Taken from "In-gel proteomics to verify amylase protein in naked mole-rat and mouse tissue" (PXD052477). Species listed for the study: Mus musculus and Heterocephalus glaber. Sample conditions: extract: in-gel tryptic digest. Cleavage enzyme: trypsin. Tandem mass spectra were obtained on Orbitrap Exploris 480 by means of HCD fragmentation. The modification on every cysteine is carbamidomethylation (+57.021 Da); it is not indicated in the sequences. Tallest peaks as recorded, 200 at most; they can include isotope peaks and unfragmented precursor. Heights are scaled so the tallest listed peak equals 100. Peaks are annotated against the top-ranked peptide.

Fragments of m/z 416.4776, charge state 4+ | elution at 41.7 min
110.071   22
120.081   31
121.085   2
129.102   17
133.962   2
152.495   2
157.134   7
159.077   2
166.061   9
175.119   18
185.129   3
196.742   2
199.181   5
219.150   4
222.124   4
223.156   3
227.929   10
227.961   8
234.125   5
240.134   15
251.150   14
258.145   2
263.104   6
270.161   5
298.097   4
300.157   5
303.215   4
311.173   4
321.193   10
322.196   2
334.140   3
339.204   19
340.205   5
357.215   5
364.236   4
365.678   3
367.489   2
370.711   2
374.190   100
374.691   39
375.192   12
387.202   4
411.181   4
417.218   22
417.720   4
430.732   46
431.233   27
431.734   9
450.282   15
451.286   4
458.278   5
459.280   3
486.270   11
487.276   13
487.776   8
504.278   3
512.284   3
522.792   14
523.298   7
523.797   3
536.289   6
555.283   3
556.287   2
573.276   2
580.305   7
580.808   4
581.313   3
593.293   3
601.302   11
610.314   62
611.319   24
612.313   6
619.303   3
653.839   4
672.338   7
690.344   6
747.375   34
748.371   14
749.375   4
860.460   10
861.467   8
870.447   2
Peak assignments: y1 +R at 175.119, y2 +K at 303.215, y3 +F at 450.282, y4 +C at 610.314, y5 +H at 747.375, y5²⁺ at 374.190, y6 +I at 860.460, y6²⁺ at 430.732, y7²⁺ +I at 487.276, y8²⁺ +A at 522.792, y9²⁺ +D at 580.305, y9³⁺ at 387.202, y10²⁺ +F at 653.839, b2 +EK at 258.145, b3 +V at 357.215, b4 +F at 504.278, b5 +D at 619.303, b6 +A at 690.344, y4-NH3 at 593.293, y5-NH3²⁺ at 365.678, b2-H2O at 240.134, b3-H2O at 339.204, b4-H2O at 486.270, b5-H2O at 601.302, b6-H2O at 672.338, AI-CO internal at 157.134, AI internal at 185.129, IH-CO internal at 223.156, IH internal at 251.150, FD internal at 263.104, HC internal at 298.097, DAI internal at 300.157, FDA internal at 334.140, IIH internal at 364.236, IHC internal at 411.181, immonium H at 110.071, immonium F at 120.081, immonium F+i at 121.085, b3-H2O+i at 340.205, y5²⁺+i at 374.691, y5²⁺+2i at 375.192, y6²⁺+i at 431.233, y6²⁺+2i at 431.734, y3+i at 451.286, y7²⁺+i at 487.776, y8²⁺+i at 523.298, y8²⁺+2i at 523.797, y9²⁺+i at 580.808, y9²⁺+2i at 581.313, y4+i at 611.319, y6+i at 861.467
What it could be:
1) EKVFDAIIHCFKR (99%)
Modifications: only the fixed ones | Molecular formula: C76H119N21O19S | Mass error: +6.1 ppm | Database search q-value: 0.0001 | Stretches of unproven order: E1-K2